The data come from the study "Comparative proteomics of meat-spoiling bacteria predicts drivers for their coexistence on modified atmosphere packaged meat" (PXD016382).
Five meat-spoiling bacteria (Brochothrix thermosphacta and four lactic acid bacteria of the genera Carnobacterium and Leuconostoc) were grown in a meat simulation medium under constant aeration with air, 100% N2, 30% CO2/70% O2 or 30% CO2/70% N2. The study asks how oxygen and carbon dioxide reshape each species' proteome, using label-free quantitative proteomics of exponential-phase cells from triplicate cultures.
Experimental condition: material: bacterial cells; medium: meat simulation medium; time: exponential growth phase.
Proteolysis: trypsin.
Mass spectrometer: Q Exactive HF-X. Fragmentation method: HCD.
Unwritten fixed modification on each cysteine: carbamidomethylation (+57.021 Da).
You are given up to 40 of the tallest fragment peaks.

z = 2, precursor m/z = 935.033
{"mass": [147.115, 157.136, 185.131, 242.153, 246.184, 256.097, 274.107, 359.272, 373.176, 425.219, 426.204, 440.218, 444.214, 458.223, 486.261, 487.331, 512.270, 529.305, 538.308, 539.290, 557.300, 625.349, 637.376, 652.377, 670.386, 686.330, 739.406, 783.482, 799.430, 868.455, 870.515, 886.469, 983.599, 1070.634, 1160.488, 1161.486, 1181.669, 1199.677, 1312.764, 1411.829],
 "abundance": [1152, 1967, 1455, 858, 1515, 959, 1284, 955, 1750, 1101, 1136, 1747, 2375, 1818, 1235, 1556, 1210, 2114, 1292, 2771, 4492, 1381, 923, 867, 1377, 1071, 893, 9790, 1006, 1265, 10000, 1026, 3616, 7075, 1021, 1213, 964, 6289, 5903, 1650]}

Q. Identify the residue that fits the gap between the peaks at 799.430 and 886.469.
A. That is a gap of 87.039, so it matches serine (S) (residue mass 87.032).

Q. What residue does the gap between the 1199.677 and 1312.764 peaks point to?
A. The interval measures 113.087 and matches leucine or isoleucine (L/I), residue mass 113.084.

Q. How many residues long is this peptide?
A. Its length is 18 residues.

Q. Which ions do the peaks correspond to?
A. 147.115: y(1) +K, 246.184: y(2) +V, 359.272: y(3) +I, 487.331: y(4) +Q, 783.482: y(7) +PAQ, 870.515: y(8) +S, 983.599: y(9) +L, 1070.634: y(10) +S, 1199.677: y(11) +E, 1312.764: y(12) +L, 1411.829: y(13) +V, 185.131: b(2) +AI, 242.153: b(3) +G, 557.300: b(6) +SEV, 670.386: b(7) +L, 799.430: b(8) +E, 886.469: b(9) +S, 1181.669: y(11)-H2O, 440.218: b(5)-H2O, 539.290: b(6)-H2O, 652.377: b(7)-H2O, 868.455: b(9)-H2O, 157.136: a(2), 529.305: a(6), 256.097: internal GSE-H2O, 274.107: internal GSE, 373.176: internal GSEV, 425.219: internal PAQQ, 538.308: internal PAQQI, 637.376: internal PAQQIV

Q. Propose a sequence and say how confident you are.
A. AIGSEVLESLSPAQQIVK
P(correct): 99%

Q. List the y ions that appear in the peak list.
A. y1, y2, y3, y4, y7, y8, y9, y10, y11, y12 and y13.

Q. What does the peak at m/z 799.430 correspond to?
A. The signal at m/z 799.430 is annotated b(8): the first 8 residues (AIGSEVLE), charge 1+.

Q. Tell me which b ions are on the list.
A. b2, b3, b6, b7, b8 and b9.